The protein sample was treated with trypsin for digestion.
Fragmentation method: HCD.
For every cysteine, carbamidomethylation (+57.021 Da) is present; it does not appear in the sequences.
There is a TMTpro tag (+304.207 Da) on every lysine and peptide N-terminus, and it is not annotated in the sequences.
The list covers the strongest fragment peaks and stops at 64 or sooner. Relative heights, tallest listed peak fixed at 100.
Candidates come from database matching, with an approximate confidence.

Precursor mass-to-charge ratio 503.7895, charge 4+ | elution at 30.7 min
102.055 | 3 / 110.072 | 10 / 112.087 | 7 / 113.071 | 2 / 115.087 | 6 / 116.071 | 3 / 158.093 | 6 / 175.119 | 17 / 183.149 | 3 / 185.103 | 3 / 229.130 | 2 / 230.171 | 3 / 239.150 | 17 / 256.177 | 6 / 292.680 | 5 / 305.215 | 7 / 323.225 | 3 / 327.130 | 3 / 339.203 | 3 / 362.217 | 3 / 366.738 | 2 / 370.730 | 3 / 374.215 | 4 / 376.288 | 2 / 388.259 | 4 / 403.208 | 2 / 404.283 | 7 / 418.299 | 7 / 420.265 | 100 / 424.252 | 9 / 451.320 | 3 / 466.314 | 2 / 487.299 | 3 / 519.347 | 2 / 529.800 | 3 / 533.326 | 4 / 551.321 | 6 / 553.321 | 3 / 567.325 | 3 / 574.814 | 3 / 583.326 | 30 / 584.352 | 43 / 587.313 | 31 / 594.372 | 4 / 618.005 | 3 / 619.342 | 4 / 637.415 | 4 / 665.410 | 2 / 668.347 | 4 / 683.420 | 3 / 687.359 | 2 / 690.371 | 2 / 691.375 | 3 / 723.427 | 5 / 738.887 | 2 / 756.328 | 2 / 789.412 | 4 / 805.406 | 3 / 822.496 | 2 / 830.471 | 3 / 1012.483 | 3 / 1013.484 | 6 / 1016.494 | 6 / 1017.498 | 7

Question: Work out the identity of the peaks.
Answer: 175.119 -> y1 +R, 374.215 -> y3 +QA, 487.299 -> y4 +I, 584.352 -> y5 +P, 292.680 -> y5++, 370.730 -> y6++ +R, 420.265 -> y7++ +V, 583.326 -> y10++ +PND, 418.299 -> b1 +L, 519.347 -> b2 +T, 366.738 -> b4++ +GR, 424.252 -> b5++ +D, 529.800 -> b7++ +PN, 587.313 -> b8++ +D, 158.093 -> y1-NH3, 229.130 -> y2-NH3, 567.325 -> y5-NH3, 723.427 -> y6-NH3, 362.217 -> y6-NH3++, 822.496 -> y7-NH3, 574.814 -> y10-NH3++, 738.887 -> y13-NH3++, 789.412 -> y14-NH3++, 830.471 -> b5-NH3, 256.177 -> internal VR, 327.130 -> internal DPN, 339.203 -> internal PIQ, 466.314 -> internal VRPI, 112.087 -> immonium R-NH3, 305.215 -> tag ion

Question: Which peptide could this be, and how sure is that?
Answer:
* LTGRDPNDVRPIQAR [confident, 99%]

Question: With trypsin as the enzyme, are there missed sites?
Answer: The enzyme failed to cut after R4, giving a count of 1.